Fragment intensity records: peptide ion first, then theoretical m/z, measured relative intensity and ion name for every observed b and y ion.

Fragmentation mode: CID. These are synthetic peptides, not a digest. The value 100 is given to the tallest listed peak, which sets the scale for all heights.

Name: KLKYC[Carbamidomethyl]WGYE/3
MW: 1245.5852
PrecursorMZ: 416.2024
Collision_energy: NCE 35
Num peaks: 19
121.597 1 b2++
148.060 10 y1
242.186 1 b2
267.176 1 b4++
311.124 1 y2
347.191 1 b5++
368.145 1 y3
370.281 1 b3
440.231 1 b6++
468.742 7 b7++
503.210 1 y7++
533.345 1 b4
550.273 100 b8++
554.225 1 y4
559.752 1 y8++
693.375 1 b5
714.255 1 y5
879.455 1 b6
936.476 1 b7

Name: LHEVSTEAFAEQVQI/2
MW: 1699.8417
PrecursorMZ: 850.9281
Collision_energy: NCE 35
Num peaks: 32
251.150 2 b2
260.160 9 y2
359.229 9 y3
380.193 6 b3
479.261 9 b4
487.287 12 y4
507.748 1 b9++
543.267 2 b10++
566.293 5 b5
607.788 8 b11++
616.330 13 y5
667.341 9 b6
671.817 29 b12++
687.367 27 y6
721.352 42 b13++
785.381 90 b14++
794.386 7 y14++
796.384 26 b7
834.436 29 y7
867.421 40 b8
905.473 15 y8
1014.489 86 b9
1034.515 7 y9
1085.526 59 b10
1135.563 5 y10
1214.569 54 b11
1222.595 12 y11
1321.663 1 y12
1342.627 37 b12
1441.696 100 b13
1450.706 1 y13
1569.754 1 b14

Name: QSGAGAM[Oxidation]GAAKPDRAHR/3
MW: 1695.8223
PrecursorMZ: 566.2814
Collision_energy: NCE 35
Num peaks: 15
175.119 6 y1
216.098 3 b2
270.162 4 y4++
344.156 1 b4
376.202 2 y6++
383.215 3 y3
401.178 1 b5
475.768 7 y8++
522.251 2 b12++
539.316 100 y4
613.315 7 y11++
648.833 6 y12++
741.373 19 y15++
784.889 7 y16++
1078.586 2 y10

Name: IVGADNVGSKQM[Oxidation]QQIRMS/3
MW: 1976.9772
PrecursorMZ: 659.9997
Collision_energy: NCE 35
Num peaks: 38
197.099 1 y3++
213.160 3 b2
237.090 1 y2
270.181 1 b3
341.218 1 b4
381.700 1 y6++
393.191 2 y3
455.218 1 y7++
456.245 1 b5
471.256 1 b10++
506.276 1 y4
519.247 1 y8++
535.285 1 b11++
570.288 2 b6
583.294 6 y9++
608.803 1 b12++
634.334 1 y5
669.357 1 b7
672.832 1 b13++
704.855 3 y12++
726.378 1 b8
736.862 1 b14++
761.877 6 y13++
762.393 6 y6
793.404 1 b15++
813.410 1 b9
819.390 9 y14++
854.909 2 y15++
871.454 2 b16++
883.420 100 y16++
909.428 1 y7
932.954 11 y17++
936.975 2 b17++
1037.487 1 y8
1069.564 1 b11
1216.599 1 b12
1252.614 1 y10
1309.635 1 y11

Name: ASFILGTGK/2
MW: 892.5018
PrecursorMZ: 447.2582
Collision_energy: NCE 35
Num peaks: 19
147.113 1 y1
159.076 13 b2
204.134 4 y2
238.147 1 y5++
294.689 1 y6++
305.182 7 y3
306.145 11 b3
362.203 73 y4
368.224 75 y7++
411.740 7 y8++
419.229 100 b4
475.287 57 y5
532.313 42 b5
588.372 43 y6
589.334 17 b6
690.382 3 b7
735.440 63 y7
747.404 1 b8
822.472 4 y8

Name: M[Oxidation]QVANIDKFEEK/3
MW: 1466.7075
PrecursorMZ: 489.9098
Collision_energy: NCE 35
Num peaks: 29
147.113 2 y1
203.103 1 y3++
276.101 44 b2
276.155 44 y2
340.684 12 y5++
375.170 13 b3
398.198 9 y6++
405.198 4 y3
446.207 4 b4
454.740 10 y7++
458.731 2 b8++
511.761 10 y8++
532.266 3 b9++
547.280 73 y9++
552.266 13 y4
560.250 7 b5
596.787 100 b10++
596.814 100 y10++
660.843 11 y11++
661.308 14 b11++
673.334 4 b6
680.361 6 y5
788.361 6 b7
795.388 8 y6
908.472 1 y7
916.456 1 b8
1022.515 1 y8
1063.524 1 b9
1093.552 1 y9

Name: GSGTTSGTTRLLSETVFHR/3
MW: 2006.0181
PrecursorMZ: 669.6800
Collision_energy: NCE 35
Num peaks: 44
202.082 1 b3
230.127 1 y3++
279.661 1 y4++
303.130 6 b4
312.178 6 y2
330.185 2 y5++
394.706 3 y6++
404.178 3 b5
438.222 8 y7++
453.717 3 b10++
459.246 36 y3
491.210 4 b6
494.764 4 y8++
510.259 8 b11++
551.306 2 y9++
558.315 31 y4
566.801 5 b12++
610.318 7 b13++
629.357 6 y10++
649.279 16 b8
659.362 24 y5
674.839 3 b14++
679.881 12 y11++
725.363 5 b15++
730.404 15 y12++
758.915 66 y13++
774.897 2 b16++
788.405 12 y6
802.431 100 y14++
848.431 1 b17++
852.955 85 y15++
875.437 97 y7
903.479 10 y16++
906.428 3 b10
916.961 18 b18++
931.990 33 y17++
975.506 1 y18++
988.521 9 y8
1019.512 6 b11
1101.605 2 y9
1132.596 6 b12
1219.628 2 b13
1348.670 2 b14
1548.786 1 b16

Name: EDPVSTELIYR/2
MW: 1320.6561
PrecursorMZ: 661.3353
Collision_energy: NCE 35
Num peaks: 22
245.077 3 b2
338.182 43 y2
342.130 2 b3
347.200 1 y5++
441.198 7 b4
441.240 7 y7++
451.266 21 y3
528.230 5 b5
539.301 100 y9++
564.350 18 y4
596.814 2 y10++
629.278 5 b6
693.393 22 y5
758.320 4 b7
794.441 26 y6
871.404 5 b8
881.473 55 y7
980.541 5 y8
984.488 11 b9
1077.594 14 y9
1147.552 3 b10
1192.621 1 y10

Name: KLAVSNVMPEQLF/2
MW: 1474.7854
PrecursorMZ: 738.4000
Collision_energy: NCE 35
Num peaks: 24
242.186 1 b2
279.170 6 y2
313.223 1 b3
407.229 3 y3
412.292 8 b4
499.324 2 b5
535.289 1 b10++
536.271 1 y4
599.318 17 b11++
613.367 2 b6
633.324 92 y5
655.860 81 b12++
712.435 28 b7
764.365 24 y6
843.476 100 b8
863.433 3 y7
940.528 3 b9
977.476 2 y8
1064.508 8 y9
1069.571 7 b10
1163.577 3 y10
1197.630 14 b11
1234.614 1 y11
1310.714 1 b12

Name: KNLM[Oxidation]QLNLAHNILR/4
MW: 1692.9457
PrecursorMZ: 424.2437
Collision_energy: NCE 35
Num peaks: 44
175.119 1 y1
201.147 1 y3++
218.134 1 y5+++
243.145 1 b2
252.136 4 b4++
258.169 1 y4++
279.508 1 y7+++
288.203 1 y2
316.165 6 b5++
317.523 2 y8+++
326.698 5 y5++
355.217 3 y9+++
356.229 3 b3
362.217 7 y6++
372.707 12 b6++
393.882 1 b10+++
397.903 3 y10+++
401.287 2 y3
418.759 1 y7++
429.729 1 b7++
431.896 1 b11+++
446.915 3 y11+++
469.591 1 b12+++
475.780 100 y8++
484.610 1 y12+++
486.271 3 b8++
503.265 4 b4
507.285 1 b13+++
515.330 3 y4
522.624 5 y13+++
532.322 11 y9++
590.319 1 b10++
596.352 7 y10++
631.323 11 b5
647.340 1 b11++
652.389 1 y5
703.882 1 b12++
723.426 1 y6
744.407 1 b6
760.424 1 b13++
783.433 1 y13++
836.510 1 y7
858.450 1 b7
950.553 1 y8

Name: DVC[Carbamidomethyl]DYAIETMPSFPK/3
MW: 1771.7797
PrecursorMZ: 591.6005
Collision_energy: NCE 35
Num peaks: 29
196.121 1 y3++
215.103 33 b2
244.166 17 y2
288.163 3 y5++
353.683 5 y6++
375.133 12 b3
391.234 3 y3
404.207 7 y7++
468.728 8 y8++
478.266 11 y4
490.160 9 b4
525.270 28 y9++
575.319 100 y5
642.321 10 y11++
653.224 9 b5
699.834 9 y12++
706.359 16 y6
724.261 23 b6
779.849 53 y13++
807.407 13 y7
829.384 6 y14++
837.345 24 b7
936.450 5 y8
966.387 11 b8
1049.534 15 y9
1067.435 15 b9
1120.571 1 y10
1198.475 1 b10
1283.634 1 y11